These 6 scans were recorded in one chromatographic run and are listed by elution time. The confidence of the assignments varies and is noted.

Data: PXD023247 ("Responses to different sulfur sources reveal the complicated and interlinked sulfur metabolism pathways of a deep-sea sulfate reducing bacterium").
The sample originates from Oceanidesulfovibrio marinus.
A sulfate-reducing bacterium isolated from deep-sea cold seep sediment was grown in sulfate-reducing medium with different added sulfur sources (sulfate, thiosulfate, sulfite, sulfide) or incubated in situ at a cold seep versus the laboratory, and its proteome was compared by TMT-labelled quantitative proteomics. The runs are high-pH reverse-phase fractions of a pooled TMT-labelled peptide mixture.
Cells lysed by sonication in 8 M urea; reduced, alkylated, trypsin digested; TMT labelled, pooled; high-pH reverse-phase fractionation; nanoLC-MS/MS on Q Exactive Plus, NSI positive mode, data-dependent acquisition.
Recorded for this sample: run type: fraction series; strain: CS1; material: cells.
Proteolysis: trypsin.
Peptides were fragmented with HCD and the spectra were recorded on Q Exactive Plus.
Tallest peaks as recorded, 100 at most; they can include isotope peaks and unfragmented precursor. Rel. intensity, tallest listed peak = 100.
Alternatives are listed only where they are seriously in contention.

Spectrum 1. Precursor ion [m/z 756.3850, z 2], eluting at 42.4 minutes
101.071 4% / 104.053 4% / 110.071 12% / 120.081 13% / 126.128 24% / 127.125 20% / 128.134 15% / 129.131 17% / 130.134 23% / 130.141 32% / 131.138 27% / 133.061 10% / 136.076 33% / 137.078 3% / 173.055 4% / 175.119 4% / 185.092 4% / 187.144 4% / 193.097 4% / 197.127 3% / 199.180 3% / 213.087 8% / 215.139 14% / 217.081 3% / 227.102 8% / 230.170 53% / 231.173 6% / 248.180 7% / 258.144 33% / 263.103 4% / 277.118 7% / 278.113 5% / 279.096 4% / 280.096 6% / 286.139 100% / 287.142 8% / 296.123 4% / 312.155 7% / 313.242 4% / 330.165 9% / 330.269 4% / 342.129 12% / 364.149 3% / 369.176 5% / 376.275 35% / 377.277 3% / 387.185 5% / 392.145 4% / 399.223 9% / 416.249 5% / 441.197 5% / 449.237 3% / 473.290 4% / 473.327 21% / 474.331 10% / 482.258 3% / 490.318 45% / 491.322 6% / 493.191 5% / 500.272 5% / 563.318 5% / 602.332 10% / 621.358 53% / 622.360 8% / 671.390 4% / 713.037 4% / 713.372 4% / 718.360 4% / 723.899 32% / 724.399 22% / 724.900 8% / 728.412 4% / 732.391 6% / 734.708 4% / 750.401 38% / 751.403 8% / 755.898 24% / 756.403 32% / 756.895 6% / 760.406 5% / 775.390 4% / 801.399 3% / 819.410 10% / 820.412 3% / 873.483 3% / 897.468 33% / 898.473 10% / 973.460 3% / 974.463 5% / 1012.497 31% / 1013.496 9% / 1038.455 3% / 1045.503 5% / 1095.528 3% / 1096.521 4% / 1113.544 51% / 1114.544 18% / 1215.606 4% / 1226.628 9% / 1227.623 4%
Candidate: DGIITDFEMNK(tmt)
ID confidence: 0.99
Mods: a TMT 6/10/11-plex tag on K11; Theoretical neutral mass: 1510.7540 Da; Explained intensity: 68%; Backbone bonds with an ion: 9 of 10
Assigned peaks:
imm. M 104.05
imm. F 120.08
reporter ion 126.13
reporter ion 127.13
reporter ion 128.13
reporter ion 129.13
reporter ion 130.13
reporter ion 130.14
reporter ion 131.14
b2 173.06
internal IT-CO 187.14
internal IT-H2O 197.13
internal IT 215.14
internal TD 217.08
whole tag 230.17
whole tag isotope 231.17
a3 258.14
internal DF 263.10
internal FE 277.12
b3 286.14
b3 isotope 287.14
internal ITD-H2O 312.16
internal ITD 330.17
internal TDF 364.15
y1 376.28
y1 isotope 377.28
internal DFE 392.15
b4 399.22
y5 2+ 449.24
y2-NH3 473.29
b5-H2O 482.26
y2 490.32
y2 isotope 491.32
internal TDFE 493.19
b5 500.27
y3 621.36
y3 isotope 622.36
y4-H2O 732.39
y4 750.40
y4 isotope 751.40
y5 897.47
y5 isotope 898.47
y6 1012.50
y6 isotope 1013.50
y7-H2O 1095.53
y7-NH3 1096.52
y7 1113.54
y7 isotope 1114.54
y8 1226.63
y8 isotope 1227.62

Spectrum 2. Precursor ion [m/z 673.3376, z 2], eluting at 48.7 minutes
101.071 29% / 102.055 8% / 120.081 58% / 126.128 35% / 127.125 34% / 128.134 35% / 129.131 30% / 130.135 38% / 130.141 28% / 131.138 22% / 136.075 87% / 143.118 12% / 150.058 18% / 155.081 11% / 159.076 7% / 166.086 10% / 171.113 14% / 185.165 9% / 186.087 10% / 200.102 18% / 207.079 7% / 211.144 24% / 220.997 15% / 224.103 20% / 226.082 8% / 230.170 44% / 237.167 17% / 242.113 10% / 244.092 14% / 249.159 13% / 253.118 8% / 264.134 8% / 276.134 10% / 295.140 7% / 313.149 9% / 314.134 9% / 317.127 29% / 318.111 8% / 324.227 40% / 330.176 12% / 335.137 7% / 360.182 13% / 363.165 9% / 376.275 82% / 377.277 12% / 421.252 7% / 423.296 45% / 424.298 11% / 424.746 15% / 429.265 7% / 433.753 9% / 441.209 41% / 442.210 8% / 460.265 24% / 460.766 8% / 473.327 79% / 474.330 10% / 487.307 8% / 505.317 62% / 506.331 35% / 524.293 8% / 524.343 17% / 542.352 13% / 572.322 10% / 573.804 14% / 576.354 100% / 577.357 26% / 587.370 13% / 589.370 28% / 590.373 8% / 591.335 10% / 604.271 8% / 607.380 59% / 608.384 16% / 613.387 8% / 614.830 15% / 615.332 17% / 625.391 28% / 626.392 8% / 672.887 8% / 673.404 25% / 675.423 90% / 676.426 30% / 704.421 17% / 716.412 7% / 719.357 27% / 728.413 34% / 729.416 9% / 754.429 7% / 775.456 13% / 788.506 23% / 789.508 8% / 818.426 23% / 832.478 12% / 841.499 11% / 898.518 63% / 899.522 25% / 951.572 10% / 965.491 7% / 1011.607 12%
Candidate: (tmt)-ADVGM(ox)VFQSF
ID confidence: 0.85
Runners-up: other (0.15)
Mods: a TMT 6/10/11-plex tag on the N-terminus and oxidation on M5; Theoretical neutral mass: 1344.6587 Da; Explained intensity: 21%; Backbone bonds with an ion: 6 of 9
Assigned peaks:
imm. Q 101.07
imm. F 120.08
reporter ion 126.13
reporter ion 127.13
reporter ion 128.13
reporter ion 129.13
reporter ion 130.14
reporter ion 130.14
reporter ion 131.14
y1 166.09
whole tag 230.17
y2 253.12
y3-H2O 363.17
a3 487.31
b4 572.32
b5 719.36
b6-CH4SO 754.43
b6 818.43
b7 965.49

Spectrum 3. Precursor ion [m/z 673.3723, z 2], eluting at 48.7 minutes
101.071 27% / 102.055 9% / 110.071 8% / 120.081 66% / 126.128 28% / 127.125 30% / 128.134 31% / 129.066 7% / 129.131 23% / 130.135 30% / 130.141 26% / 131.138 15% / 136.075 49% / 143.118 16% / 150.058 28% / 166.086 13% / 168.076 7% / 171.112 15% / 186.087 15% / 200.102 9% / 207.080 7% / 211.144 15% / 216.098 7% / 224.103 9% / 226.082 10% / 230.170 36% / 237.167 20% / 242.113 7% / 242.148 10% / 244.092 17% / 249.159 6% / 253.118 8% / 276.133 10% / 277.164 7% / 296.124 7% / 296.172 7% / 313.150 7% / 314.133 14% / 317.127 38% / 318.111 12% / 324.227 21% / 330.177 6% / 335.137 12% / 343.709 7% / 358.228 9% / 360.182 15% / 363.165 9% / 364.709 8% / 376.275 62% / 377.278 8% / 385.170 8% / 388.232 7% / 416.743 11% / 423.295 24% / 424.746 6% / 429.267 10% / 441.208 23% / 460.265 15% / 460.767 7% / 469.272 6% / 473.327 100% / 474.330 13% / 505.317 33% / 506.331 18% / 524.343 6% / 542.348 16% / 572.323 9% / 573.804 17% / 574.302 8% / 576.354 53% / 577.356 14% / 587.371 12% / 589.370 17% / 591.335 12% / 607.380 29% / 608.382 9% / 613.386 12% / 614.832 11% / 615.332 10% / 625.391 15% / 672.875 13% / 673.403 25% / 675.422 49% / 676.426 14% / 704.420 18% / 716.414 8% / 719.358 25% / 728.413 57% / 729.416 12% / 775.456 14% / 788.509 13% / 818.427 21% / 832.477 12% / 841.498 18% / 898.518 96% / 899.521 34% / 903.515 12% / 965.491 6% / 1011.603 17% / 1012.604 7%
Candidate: (tmt)-QALADLGIQGM
ID confidence: 0.99
Mods: a TMT 6/10/11-plex tag on the N-terminus; Theoretical neutral mass: 1344.7274 Da; Explained intensity: 34%; Backbone bonds with an ion: 10 of 10
Assigned peaks:
imm. Q 101.07
reporter ion 126.13
reporter ion 127.13
reporter ion 128.13
reporter ion 129.13
reporter ion 130.14
reporter ion 130.14
reporter ion 131.14
y1 150.06
y2 207.08
whole tag 230.17
y3-H2O 317.13
y3-NH3 318.11
y3 335.14
b1 358.23
b2 429.27
b3-H2O 524.34
b3 542.35
b4 613.39
b5 728.41
b5 isotope 729.42
b6 841.50
b7 898.52
b7 isotope 899.52
b8 1011.60
b8 isotope 1012.60

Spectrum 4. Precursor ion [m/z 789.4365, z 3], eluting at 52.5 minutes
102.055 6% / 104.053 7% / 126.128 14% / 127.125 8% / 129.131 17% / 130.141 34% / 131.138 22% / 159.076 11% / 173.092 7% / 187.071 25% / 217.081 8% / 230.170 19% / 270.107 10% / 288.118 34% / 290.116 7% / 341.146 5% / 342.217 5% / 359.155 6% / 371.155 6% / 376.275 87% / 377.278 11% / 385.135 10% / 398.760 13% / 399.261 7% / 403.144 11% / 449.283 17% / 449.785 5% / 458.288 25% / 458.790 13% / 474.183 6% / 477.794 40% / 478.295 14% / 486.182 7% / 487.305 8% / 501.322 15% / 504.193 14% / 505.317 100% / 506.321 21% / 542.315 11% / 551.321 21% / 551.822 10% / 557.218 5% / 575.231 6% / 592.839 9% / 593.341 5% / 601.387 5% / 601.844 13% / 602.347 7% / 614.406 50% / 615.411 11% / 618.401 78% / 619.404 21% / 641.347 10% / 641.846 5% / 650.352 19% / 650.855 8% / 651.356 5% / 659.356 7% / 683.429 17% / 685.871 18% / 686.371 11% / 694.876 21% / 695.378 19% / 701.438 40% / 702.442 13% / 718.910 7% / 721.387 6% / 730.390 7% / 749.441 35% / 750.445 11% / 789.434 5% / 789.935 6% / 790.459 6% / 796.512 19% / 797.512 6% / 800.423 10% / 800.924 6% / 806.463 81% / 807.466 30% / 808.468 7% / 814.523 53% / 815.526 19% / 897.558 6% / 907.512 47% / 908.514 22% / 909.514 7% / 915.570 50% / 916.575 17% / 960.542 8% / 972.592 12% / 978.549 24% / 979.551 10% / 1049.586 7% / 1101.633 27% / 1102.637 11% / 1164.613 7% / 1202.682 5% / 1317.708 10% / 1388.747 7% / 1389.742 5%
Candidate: (tmt)-ASLLSLTGETDAATGMLEK(tmt)
ID confidence: 0.99
Mods: a TMT 6/10/11-plex tag on the N-terminus and a TMT 6/10/11-plex tag on K19; Theoretical neutral mass: 2365.2816 Da; Explained intensity: 74%; Backbone bonds with an ion: 16 of 18
Assigned peaks:
imm. E 102.06
imm. M 104.05
reporter ion 126.13
reporter ion 127.13
reporter ion 129.13
reporter ion 130.14
reporter ion 131.14
internal TG 159.08
internal AT 173.09
internal GE 187.07
internal TD 217.08
whole tag 230.17
internal TGE-H2O 270.11
internal TGE 288.12
internal TGM 290.12
internal TDAA 359.16
y1 376.28
y1 isotope 377.28
internal GETD 403.14
y2-H2O 487.31
b3 501.32
y2 505.32
y2 isotope 506.32
b4 614.41
b4 isotope 615.41
y3 618.40
y3 isotope 619.40
b5-H2O 683.43
b5 701.44
b5 isotope 702.44
y4 749.44
y4 isotope 750.45
parent 3+ 789.43
b6-H2O 796.51
b6-H2O isotope 797.51
y5 806.46
y5 isotope 807.47
y5 2nd isotope 808.47
b6 814.52
b6 isotope 815.53
b7-H2O 897.56
y6 907.51
y6 isotope 908.51
y6 2nd isotope 909.51
b7 915.57
b7 isotope 916.58
y7-H2O 960.54
b8 972.59
y7 978.55
y7 isotope 979.55
y8 1049.59
b9 1101.63
b9 isotope 1102.64
y9 1164.61
b10 1202.68
b11 1317.71
b12 1388.75
b12 isotope 1389.74

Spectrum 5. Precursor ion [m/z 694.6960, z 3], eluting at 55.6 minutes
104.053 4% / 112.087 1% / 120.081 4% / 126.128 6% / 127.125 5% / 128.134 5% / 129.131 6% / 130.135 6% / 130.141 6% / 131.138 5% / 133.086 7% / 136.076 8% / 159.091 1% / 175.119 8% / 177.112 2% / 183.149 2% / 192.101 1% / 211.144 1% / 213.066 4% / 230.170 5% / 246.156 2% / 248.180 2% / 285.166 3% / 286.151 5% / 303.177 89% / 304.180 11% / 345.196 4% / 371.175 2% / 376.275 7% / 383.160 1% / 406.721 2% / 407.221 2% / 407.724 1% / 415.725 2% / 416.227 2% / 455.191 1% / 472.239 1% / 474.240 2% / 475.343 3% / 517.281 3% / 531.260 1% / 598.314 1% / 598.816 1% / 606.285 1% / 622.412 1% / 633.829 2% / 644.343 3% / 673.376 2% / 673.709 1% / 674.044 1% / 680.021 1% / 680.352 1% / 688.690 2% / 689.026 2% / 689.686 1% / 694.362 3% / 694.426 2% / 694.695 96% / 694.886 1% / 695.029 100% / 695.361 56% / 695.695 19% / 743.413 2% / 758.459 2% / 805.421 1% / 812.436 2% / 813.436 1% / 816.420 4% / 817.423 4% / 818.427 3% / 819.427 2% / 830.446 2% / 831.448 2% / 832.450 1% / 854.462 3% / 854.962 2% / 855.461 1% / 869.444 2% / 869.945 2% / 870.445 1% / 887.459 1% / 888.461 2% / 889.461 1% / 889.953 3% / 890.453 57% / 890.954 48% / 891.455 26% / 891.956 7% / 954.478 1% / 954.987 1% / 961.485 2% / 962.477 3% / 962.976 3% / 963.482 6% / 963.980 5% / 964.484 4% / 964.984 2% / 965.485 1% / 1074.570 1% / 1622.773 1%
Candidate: unidentified

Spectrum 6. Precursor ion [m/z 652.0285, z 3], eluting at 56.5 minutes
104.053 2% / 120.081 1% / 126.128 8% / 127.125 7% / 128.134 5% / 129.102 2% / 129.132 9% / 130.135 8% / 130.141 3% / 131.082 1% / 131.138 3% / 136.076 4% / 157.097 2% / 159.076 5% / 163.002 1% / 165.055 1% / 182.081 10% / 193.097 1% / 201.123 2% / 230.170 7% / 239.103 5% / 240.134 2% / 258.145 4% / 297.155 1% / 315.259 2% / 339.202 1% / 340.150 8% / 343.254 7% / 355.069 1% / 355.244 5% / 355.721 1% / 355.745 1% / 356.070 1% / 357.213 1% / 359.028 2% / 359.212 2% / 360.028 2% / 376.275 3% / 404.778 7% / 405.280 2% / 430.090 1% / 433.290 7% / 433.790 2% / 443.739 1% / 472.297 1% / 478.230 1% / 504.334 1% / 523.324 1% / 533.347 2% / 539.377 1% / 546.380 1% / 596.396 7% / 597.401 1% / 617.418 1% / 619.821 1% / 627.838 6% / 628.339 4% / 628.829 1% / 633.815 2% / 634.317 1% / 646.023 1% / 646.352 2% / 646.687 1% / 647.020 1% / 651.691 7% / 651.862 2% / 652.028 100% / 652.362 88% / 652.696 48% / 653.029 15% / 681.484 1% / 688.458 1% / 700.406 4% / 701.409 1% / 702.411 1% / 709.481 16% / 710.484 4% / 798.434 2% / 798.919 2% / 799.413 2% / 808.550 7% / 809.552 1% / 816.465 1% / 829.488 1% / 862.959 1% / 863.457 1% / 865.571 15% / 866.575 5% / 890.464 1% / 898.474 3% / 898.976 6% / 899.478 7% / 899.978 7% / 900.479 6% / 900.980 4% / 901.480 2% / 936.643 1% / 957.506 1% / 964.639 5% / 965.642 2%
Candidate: (tmt)-ELLDNMLGEALQK(tmt) with a sodium ion in place of a proton (+21.982 Da); the site is not settled
ID confidence: 0.40
Runners-up: other (0.60)
Assigned peaks:
imm. M 104.05
reporter ion 126.13
reporter ion 127.13
reporter ion 128.13
reporter ion 129.13
reporter ion 130.14
reporter ion 130.14
reporter ion 131.14
whole tag 230.17
b1 359.21
y1 376.28
b2 472.30
y2 504.33
y3 617.42
y9 2+ 627.84
y9 2+ isotope 628.34
parent-H2O 3+ 646.02
parent-NH3 3+ 646.35
parent-NH3 3+ isotope 646.69
parent-NH3 3+ 2nd isotope 647.02
parent 3+ 652.03
parent 3+ isotope 652.36
parent 3+ 2nd isotope 652.70
parent 3+ 3rd isotope 653.03
y4 688.46
b4 700.41
b4 isotope 701.41
b4 2nd isotope 702.41
y12 2+ 798.43